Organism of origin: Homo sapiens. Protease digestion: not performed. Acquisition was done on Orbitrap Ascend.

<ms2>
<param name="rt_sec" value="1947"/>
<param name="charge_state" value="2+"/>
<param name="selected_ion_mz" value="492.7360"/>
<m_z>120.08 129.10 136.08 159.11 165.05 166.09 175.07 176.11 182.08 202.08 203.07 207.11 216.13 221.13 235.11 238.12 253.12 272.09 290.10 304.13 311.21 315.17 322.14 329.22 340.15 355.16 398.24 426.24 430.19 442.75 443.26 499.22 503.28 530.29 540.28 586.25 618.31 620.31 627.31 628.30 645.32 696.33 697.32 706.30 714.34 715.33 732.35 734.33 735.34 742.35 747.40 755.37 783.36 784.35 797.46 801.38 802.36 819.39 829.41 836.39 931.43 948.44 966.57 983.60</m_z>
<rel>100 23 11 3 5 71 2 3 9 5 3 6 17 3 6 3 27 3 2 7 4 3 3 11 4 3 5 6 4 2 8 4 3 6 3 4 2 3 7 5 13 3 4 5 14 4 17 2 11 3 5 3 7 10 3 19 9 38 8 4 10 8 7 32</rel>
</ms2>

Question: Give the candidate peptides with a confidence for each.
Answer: SKINSDSSF, 99%

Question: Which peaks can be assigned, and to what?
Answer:
y1 +F 166.09
y2 +S 253.12
y3 +S 340.15
b2 +SK 216.13
b3 +I 329.22
b4 +N 443.26
b5 +S 530.29
b6 +D 645.32
b7 +S 732.35
b8 +S 819.39
y2-H2O 235.11
y3-H2O 322.14
b3-H2O 311.21
b4-NH3 426.24
b6-H2O 627.31
b7-H2O 714.34
b8-H2O 801.38
b8-NH3 802.36
int SS 175.07
int NS 202.08
int SD 203.07
int SDS-H2O 272.09
int SDS 290.10
int INS 315.17
int INSD 430.19
immonium F 120.08

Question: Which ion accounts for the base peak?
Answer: Identity of m/z 120.08: immonium F - the immonium ion of phenylalanine.

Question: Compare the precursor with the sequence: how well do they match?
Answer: Theoretical m/z = 492.7353, thus error = +1.5 ppm.

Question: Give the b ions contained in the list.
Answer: b2, b3, b4, b5, b6, b7 and b8.